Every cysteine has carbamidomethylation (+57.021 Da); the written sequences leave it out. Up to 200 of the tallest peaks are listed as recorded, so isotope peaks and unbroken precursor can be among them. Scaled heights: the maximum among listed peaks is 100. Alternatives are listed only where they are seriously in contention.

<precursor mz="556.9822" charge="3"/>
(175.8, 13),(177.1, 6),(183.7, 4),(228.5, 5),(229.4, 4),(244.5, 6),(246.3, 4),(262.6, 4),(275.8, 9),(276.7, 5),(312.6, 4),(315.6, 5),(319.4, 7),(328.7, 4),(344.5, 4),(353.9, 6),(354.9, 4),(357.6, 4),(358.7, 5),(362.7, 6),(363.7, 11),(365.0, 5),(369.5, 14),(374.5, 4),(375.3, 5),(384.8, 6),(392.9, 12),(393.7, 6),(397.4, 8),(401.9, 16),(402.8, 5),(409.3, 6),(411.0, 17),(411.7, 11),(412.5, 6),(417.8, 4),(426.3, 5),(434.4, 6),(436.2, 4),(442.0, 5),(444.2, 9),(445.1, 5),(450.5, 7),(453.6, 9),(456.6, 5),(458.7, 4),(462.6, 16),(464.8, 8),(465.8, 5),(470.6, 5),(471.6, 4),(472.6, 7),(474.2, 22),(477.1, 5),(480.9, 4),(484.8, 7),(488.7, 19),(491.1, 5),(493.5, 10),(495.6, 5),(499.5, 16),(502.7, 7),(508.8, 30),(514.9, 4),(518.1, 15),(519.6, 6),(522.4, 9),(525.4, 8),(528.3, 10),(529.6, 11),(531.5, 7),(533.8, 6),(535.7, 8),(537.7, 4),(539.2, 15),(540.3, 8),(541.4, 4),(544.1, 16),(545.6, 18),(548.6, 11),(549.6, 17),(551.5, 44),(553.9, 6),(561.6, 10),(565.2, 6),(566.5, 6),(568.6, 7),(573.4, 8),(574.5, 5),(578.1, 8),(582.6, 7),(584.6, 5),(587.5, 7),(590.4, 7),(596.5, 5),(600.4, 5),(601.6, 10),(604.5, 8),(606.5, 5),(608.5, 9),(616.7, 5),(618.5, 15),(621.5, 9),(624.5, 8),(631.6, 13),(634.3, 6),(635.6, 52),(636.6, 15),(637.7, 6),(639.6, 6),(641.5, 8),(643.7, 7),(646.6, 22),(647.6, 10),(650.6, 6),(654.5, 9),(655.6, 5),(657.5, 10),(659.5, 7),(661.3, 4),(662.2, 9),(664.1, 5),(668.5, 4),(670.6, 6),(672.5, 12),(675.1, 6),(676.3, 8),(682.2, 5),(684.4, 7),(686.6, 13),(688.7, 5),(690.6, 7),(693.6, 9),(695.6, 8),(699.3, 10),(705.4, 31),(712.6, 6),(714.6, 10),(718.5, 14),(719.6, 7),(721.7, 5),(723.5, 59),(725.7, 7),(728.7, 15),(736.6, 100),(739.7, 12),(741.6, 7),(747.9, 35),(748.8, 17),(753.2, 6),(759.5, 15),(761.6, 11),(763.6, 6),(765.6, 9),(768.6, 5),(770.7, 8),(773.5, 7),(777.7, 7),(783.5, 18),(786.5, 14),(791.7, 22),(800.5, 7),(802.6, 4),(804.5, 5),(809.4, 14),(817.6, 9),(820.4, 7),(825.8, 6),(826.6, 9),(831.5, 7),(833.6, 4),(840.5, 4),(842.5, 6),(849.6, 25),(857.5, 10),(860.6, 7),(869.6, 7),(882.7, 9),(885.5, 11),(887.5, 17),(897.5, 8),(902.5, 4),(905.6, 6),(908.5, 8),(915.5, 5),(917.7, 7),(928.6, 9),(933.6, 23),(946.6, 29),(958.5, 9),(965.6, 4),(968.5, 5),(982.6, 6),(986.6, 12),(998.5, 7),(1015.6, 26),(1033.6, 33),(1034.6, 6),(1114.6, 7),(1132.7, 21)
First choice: SSSFKVSPLTFNVKK
Chance of being right: 99%
Theoretical neutral mass: 1667.9247 Da; Precursor error: +0.1 ppm; Bonds covered: 9 of 14; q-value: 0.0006; Protein's organism: Pogona vitticeps; Neutral mass: 1667.925 Da
Interpreted peaks:
409.3 b_4+
411.0 b_8++
635.6 y_5+
636.6 y_5+ isotope
705.4 b_7-H2O+
718.5 y_6-H2O+
719.6 y_6-H2O+ isotope
723.5 b_7+
736.6 y_6+
747.9 y_13++
791.7 y_14++
849.6 y_7+
933.6 b_9+
946.6 y_8+
1033.6 y_9+
1132.7 y_10+

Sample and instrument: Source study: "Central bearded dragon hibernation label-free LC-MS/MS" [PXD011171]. Sample from Pogona vitticeps. Proteolysis was carried out with trypsin. MS/MS acquired on Orbitrap Fusion Lumos. Fragment masses are of low resolution, good to about 0.5 m/z.